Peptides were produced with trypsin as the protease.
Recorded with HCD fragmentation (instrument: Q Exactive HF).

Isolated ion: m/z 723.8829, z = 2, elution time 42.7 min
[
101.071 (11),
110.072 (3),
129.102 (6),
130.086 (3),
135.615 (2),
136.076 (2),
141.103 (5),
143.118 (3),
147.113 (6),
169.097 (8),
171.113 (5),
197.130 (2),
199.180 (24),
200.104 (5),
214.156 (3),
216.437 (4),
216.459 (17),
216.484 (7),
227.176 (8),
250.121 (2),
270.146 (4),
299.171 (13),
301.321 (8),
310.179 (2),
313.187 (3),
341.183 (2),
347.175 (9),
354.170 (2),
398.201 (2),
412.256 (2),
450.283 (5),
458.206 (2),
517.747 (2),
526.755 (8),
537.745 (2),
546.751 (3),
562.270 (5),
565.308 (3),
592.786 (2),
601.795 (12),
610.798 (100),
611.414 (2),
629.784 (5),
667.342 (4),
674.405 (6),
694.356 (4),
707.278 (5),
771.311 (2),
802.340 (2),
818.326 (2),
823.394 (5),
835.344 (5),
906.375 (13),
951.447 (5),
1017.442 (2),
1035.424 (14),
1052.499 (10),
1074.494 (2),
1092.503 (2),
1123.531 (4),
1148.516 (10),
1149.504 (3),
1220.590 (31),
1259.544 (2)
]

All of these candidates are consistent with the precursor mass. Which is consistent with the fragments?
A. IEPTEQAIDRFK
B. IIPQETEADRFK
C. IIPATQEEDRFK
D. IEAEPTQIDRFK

The answer is C, IIPATQEEDRFK. How many b and y ions does each candidate match? 4 for A, 9 for B, 14 for C and 4 for D.

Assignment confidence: 99%
Labelled peaks:
y1 +K 147.11
y3 +RF 450.28
y4 +D 565.31
y5 +E 694.36
y6 +E 823.39
y7 +Q 951.45
y8 +T 1052.50
y8++ 526.76
y9 +A 1123.53
y9++ 562.27
y10 +P 1220.59
y10++ 610.80
y11++ +I 667.34
b2 +II 227.18
y1-H2O 129.10
y1-NH3 130.09
y8-H2O++ 517.75
y10-H2O++ 601.80
a2 199.18
int(PA-CO) 141.10
int(PA) 169.10
int(PAT) 270.15
int(PATQ) 398.20
Imm-Q 101.07
Looks chimeric with: VAQLEAQCQEPCK (2+), giving b2 171.11, y2 250.12, b3 299.17, y3 347.18, b4 412.26, y7 835.34, y8 906.38, y9 1035.42